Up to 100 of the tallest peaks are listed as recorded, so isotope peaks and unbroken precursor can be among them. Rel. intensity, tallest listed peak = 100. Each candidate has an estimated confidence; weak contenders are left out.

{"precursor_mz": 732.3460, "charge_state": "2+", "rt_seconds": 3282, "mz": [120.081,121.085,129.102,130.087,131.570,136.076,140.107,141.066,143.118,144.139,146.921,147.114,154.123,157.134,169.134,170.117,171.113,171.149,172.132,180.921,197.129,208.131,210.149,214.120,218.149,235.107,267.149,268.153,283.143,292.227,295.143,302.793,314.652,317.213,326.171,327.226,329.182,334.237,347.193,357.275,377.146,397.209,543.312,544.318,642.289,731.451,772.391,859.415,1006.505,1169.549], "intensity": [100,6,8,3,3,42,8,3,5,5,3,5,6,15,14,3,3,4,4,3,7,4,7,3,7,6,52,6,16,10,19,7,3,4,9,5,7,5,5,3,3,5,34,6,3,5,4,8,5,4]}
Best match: FFYFSNDPVEAK - secure
Chemical formula: C71H94N14O20
Calculated monoisotopic mass: 1462.6769 Da
Precursor mass error: +0.4 ppm
Bond coverage: 7 of 11
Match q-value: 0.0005
Measured neutral mass: 1462.677 Da
Fragment assignments: y(1) +K 147.114 | y(2) +A 218.149 | y(3) +E 347.193 | y(5) +PV 543.312 | y(7) +ND 772.391 | y(8) +S 859.415 | y(10) +YF 1169.549 | b(2) +FF 295.143 | y(1)-H2O 129.102 | y(1)-NH3 130.087 | y(3)-H2O 329.182 | a(2) 267.149 | PV-CO internal 169.134 | PV internal 197.129 | FS internal 235.107 | PVE internal 326.171 | PVEA internal 397.209 | immonium F 120.081 | immonium Y 136.076 | immonium F 13C 121.085 | a(2) 13C 268.153 | y(5) 13C 544.318

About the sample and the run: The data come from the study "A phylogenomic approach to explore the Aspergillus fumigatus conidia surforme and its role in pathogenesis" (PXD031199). The proteins were cleaved with trypsin. The peptides were measured on Q Exactive HF.